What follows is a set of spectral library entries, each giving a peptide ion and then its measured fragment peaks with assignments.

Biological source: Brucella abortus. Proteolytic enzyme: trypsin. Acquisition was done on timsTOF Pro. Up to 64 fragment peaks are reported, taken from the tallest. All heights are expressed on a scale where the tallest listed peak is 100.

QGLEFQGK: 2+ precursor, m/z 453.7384
254.1482 = 36%;
270.1469 = 11%;
279.1004 = 21%;
282.1457 = 21% = b3-NH3;
294.9816 = 16%;
300.1635 = 16%;
314.1810 = 18% = y3-H2O;
315.1644 = 44% = y3-NH3;
332.1909 = 13% = y3;
355.1651 = 17%;
356.1924 = 11%;
361.2010 = 13% = y6 2+;
362.7013 = 20%;
377.7585 = 23%;
387.1698 = 15%;
406.1642 = 13%;
407.0934 = 19%;
410.1998 = 15% = b4-H2O;
411.1837 = 11% = b4-NH3;
412.1922 = 19%;
414.2205 = 13%;
417.2168 = 15%;
426.2049 = 11%;
436.2187 = 24%;
443.2375 = 16%;
444.2281 = 11%;
445.2233 = 17% = prec-NH3 2+;
449.1648 = 13%;
457.1234 = 15%;
457.2182 = 12%;
463.2209 = 12%;
464.2303 = 13%;
474.7398 = 20%;
479.2623 = 98% = y4;
483.1053 = 16%;
513.7496 = 19%;
518.2748 = 20%;
523.2870 = 17%;
529.2739 = 15%;
540.2559 = 17%;
557.2798 = 21% = b5-H2O;
563.2645 = 22%;
570.2161 = 12%;
573.2625 = 92%;
575.2982 = 18%;
580.2769 = 15%;
587.2594 = 11%;
589.2720 = 14%;
590.2990 = 45% = y5-H2O;
608.3123 = 100% = y5;
619.2940 = 15%;
652.4098 = 15%;
680.3072 = 20%;
685.3389 = 12% = b6-H2O;
688.3353 = 14%;
707.4022 = 13%;
721.3835 = 24% = y6;
743.3442 = 16% = b7-NH3;
751.3572 = 15%;
761.2820 = 11%;
761.4539 = 19%;
778.4091 = 50% = y7;
806.4103 = 11%;
888.4556 = 69%
Conf.: near certain, 99%

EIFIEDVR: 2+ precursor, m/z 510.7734
215.1259 = 7%;
216.1351 = 4%;
225.1245 = 5% = b2-H2O;
242.1472 = 3%;
243.1353 = 6% = b2;
274.1886 = 27% = y2;
275.1804 = 3%;
277.0513 = 2%;
281.1332 = 3%;
284.1816 = 3%;
342.2141 = 2%;
345.1439 = 3%;
372.1855 = 6% = b3-H2O;
375.2022 = 2%;
379.1695 = 1%;
389.2100 = 6% = y3;
408.1997 = 2%;
417.7766 = 2%;
425.2345 = 3%;
441.2195 = 3%;
486.2814 = 2%;
501.2321 = 1% = y4-NH3;
501.7640 = 4% = prec-H2O 2+;
505.2249 = 1%;
518.2571 = 77% = y4;
518.2847 = 2%;
547.7943 = 2%;
571.3436 = 1%;
578.2570 = 2%;
584.4002 = 2%;
587.3516 = 3%;
595.3154 = 5%;
604.3008 = 2%;
606.2955 = 3%;
616.3185 = 3%;
631.3386 = 53% = y5;
641.3463 = 1%;
702.3740 = 4%;
702.4243 = 2%;
760.3926 = 4% = y6-H2O;
762.3811 = 3%;
767.4640 = 2%;
778.4086 = 100% = y6;
779.4516 = 1%;
891.5112 = 2% = y7
Conf.: near certain, 99%

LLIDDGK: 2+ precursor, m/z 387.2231
204.1308 = 6% = y2;
212.1032 = 6%;
229.1194 = 5% = int. ID;
232.0796 = 5%;
244.1667 = 15%;
250.0767 = 4%;
252.0614 = 5%;
266.1096 = 5%;
269.1458 = 4%;
274.1209 = 4%;
275.1200 = 3%;
283.1388 = 5%;
284.1228 = 7%;
285.1354 = 6%;
285.1568 = 5%;
288.1327 = 6%;
305.1139 = 4%;
307.1392 = 8%;
313.1601 = 7%;
318.2302 = 8%;
319.1590 = 43% = y3;
320.1682 = 3%;
320.1795 = 6%;
330.5968 = 5%;
331.6572 = 7%;
333.1833 = 9%;
333.2047 = 4%;
334.6487 = 4%;
336.1713 = 4%;
347.1532 = 5%;
353.1417 = 5%;
354.1393 = 7%;
360.0943 = 4%;
370.6823 = 6%;
379.6815 = 6%;
389.1822 = 6%;
399.1507 = 11%;
399.1626 = 7%;
403.1571 = 6%;
412.2215 = 5%;
416.1801 = 19% = y4-H2O;
418.1747 = 5%;
434.1909 = 100% = y4;
471.3405 = 4%;
486.3163 = 6%;
499.2911 = 6%;
504.2074 = 5%;
514.2522 = 5%;
514.2701 = 6%;
515.3588 = 5%;
529.2527 = 6% = y5-H2O;
530.2725 = 5%;
530.3272 = 5%;
547.2699 = 82% = y5;
553.2114 = 5%;
565.3079 = 8%;
568.2213 = 5%;
589.3450 = 4%;
636.2872 = 5%;
660.3531 = 35% = y6;
669.4427 = 4%;
673.3284 = 5%;
675.3722 = 5%;
748.3738 = 4%
Conf.: near certain, 99%

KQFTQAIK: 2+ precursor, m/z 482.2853
218.0763 = 12%;
253.7991 = 7%;
260.1963 = 18% = y2;
266.1148 = 11%;
281.7974 = 12%;
310.7994 = 18%;
311.8081 = 20%;
312.1773 = 15%;
331.2334 = 18% = y3;
361.1949 = 17%;
371.1398 = 21%;
371.7899 = 24%;
371.8067 = 22%;
372.7984 = 78%;
391.7825 = 11%;
396.1892 = 12%;
401.8037 = 16%;
427.8252 = 25%;
429.8348 = 10%;
445.7961 = 100%;
445.8180 = 20%;
453.1842 = 16%;
453.2247 = 28%;
470.2066 = 12%;
471.1960 = 14%;
473.2814 = 4% = prec-H2O 2+;
476.2764 = 15%;
486.2639 = 16%;
489.2191 = 12%;
503.3117 = 9%;
505.3031 = 7%;
522.3203 = 20%;
532.2764 = 16%;
541.2280 = 5%;
559.2504 = 9%;
560.2582 = 12%;
560.3294 = 15%;
560.3444 = 9% = y5;
575.3286 = 5%;
577.3244 = 8%;
597.3179 = 11%;
627.2918 = 11%;
628.3353 = 17%;
651.3222 = 12%;
671.2016 = 18%;
687.3551 = 6% = b6-NH3;
699.3806 = 8%;
705.3736 = 23%;
706.4212 = 4%;
707.4106 = 76% = y6;
711.3034 = 8%;
790.3430 = 12%;
817.4244 = 6%;
818.4389 = 14% = y7-NH3;
835.4377 = 15%;
835.4606 = 20% = y7;
836.4803 = 26%;
838.4338 = 13%;
843.2875 = 9%;
963.5653 = 56% = prec
Conf.: near certain, 99%